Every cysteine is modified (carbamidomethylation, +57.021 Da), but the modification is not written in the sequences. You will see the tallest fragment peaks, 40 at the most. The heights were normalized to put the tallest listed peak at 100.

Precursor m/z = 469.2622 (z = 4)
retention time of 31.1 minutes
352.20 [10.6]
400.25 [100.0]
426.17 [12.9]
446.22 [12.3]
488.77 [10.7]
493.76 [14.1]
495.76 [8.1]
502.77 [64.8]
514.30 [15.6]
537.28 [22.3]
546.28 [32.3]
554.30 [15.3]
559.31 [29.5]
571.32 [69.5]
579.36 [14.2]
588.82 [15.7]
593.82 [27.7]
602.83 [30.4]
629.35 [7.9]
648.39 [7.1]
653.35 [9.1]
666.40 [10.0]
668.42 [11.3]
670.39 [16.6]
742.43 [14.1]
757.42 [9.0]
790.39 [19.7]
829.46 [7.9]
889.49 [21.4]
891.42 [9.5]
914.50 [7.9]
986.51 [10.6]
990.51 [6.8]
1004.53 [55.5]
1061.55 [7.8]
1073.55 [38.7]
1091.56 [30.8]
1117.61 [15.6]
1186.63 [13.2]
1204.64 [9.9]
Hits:
* ITHKVYFDISVGNPVGK: 99%
PTMs: none | Intensity explained: 56% | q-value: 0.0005 | Precursor neutral mass: 1873.020 Da | Order taken from the database: I1-H3, K4-V5, N13-K17
Fragment matches: 514.30 (y5), 571.32 (y6 +G), 670.39 (y7 +V), 757.42 (y8 +S), 352.20 (b3 +ITH), 579.36 (b5 +KV), 742.43 (b6 +Y), 889.49 (b7 +F), 1004.53 (b8 +D), 502.77 (b8++), 1117.61 (b9 +I), 559.31 (b9++), 1204.64 (b10 +S), 602.83 (b10++), 554.30 (y6-NH3), 986.51 (b8-H2O), 493.76 (b8-H2O++), 1186.63 (b10-H2O), 593.82 (b10-H2O++), 426.17 (internal-YFD)

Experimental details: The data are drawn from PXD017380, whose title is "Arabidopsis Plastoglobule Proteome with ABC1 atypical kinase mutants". Sample origin: Arabidopsis thaliana. The sample: strain: Col-0; time: 2.5 weeks growth; medium: soil, 16 hour photoperiod. The proteins underwent trypsin digestion. Instrument: Q Exactive.